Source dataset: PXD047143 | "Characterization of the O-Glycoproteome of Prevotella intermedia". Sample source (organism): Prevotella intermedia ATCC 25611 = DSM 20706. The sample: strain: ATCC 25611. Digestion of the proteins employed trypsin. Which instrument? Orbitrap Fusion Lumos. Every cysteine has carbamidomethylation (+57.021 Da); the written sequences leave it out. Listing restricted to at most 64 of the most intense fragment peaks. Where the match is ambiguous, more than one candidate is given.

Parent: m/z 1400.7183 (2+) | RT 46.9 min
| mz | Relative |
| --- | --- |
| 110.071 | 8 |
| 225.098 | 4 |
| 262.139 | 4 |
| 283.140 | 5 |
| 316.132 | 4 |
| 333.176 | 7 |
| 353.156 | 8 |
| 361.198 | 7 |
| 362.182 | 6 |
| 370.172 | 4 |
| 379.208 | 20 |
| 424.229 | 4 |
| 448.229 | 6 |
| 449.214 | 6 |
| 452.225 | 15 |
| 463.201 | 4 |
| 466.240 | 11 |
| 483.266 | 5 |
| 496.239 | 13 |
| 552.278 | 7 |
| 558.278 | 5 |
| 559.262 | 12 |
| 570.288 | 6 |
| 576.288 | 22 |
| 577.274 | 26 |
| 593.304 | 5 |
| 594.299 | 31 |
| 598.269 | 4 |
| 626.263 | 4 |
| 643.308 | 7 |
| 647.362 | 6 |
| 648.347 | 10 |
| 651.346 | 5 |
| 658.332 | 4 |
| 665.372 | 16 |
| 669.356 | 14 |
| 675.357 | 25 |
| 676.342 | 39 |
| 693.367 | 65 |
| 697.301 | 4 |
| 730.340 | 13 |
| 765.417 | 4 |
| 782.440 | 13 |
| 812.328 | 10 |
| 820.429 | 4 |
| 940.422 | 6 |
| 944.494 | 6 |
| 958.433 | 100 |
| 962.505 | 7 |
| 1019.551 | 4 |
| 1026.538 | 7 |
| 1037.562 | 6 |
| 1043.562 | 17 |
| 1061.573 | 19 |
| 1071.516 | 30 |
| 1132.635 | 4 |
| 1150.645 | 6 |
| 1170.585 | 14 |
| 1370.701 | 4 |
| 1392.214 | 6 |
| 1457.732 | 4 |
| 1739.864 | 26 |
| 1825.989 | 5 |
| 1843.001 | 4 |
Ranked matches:
1) QLHSQVPATVPANSSIVLPMSFYADK: 0.99
Formula: C126H198N32O38S
Error: -1.6 ppm
Precursor neutral mass: 2799.422 Da
Order not fixed by the main ion series: Q1-H3, P7-T9, P11-N13, S15-I16, P19-M20, D25-K26
Peak identities:
  110.07 imm H
  225.10 HS internal
  262.14 y(2)
  283.14 PAN internal
  316.13 PMS internal
  333.18 y(3)
  353.16 HSQ internal
  361.20 b(3)-18
  362.18 b(3)-17
  370.17 PANS internal
  379.21 b(3)
  448.23 b(4)-18
  449.21 b(4)-17
  452.23 HSQV internal
  463.20 PMSF internal
  466.24 b(4)
  496.24 y(4)
  570.29 PANSSI internal
  576.29 b(5)-18
  577.27 b(5)-17
  594.30 b(5)
  626.26 PMSFY internal
  643.31 y(5)
  665.37 a(6)
  675.36 b(6)-18
  676.34 b(6)-17
  693.37 b(6)
  697.30 PMSFYA internal
  730.34 y(6)
  940.42 y(8)-18
  944.49 b(9)-18
  958.43 y(8)
  962.51 b(9)
  1043.56 b(10)-18
  1061.57 b(10)
  1071.52 y(9)
  1170.59 y(10)
  1370.70 y(12)
  1392.21 p-17^2+
  1457.73 y(13)
  1739.86 y(16)
  1825.99 b(18)-17
  1843.00 b(18)